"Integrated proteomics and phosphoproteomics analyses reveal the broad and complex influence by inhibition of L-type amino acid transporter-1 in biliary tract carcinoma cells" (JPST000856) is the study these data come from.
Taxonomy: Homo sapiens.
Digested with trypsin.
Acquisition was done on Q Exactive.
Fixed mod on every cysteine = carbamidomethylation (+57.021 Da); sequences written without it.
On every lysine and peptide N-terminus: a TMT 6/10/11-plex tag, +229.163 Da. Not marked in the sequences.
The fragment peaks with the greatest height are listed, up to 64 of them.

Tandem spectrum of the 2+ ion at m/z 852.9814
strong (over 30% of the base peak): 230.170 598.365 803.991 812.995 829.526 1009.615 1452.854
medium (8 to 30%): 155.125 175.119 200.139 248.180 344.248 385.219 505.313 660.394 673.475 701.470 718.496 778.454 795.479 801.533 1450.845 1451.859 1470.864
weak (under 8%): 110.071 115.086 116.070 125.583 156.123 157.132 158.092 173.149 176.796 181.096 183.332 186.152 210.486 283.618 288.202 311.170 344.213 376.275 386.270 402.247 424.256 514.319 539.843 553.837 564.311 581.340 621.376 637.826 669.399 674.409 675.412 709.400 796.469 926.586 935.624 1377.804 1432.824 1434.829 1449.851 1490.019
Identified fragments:
y1 +R 175.119
y2 +I 288.202
y3 +N 402.247
y5 +PV 598.365
b1 +N 344.213
b2 +K 701.470
b3 +Q 829.526
b4 +P 926.586
y1-NH3 158.092
y3-NH3 385.219
y5-NH3 581.340
y7-H3PO4 778.454
b5-H3PO4 1009.615
b5-H3PO4 2+ 505.313
b6-H3PO4 2+ 553.837
b8-H3PO4 2+ 660.394
a2 673.475
a3 801.533
p-H3PO4 2+ 803.991
int PVN 311.170
int PVNI 424.256
cleaved tag 230.170
Likeliest peptide: NKQPT(ph)PVNIR (0.99)
Formula: C66[13C]8H128N19[15N]2O22P
Monoisotopic mass: 1703.9490 Da
Intensity explained: 56%
Taxon: Homo sapiens
Observed mass: 1703.948 Da
Residues the ladder does not order: P6-V7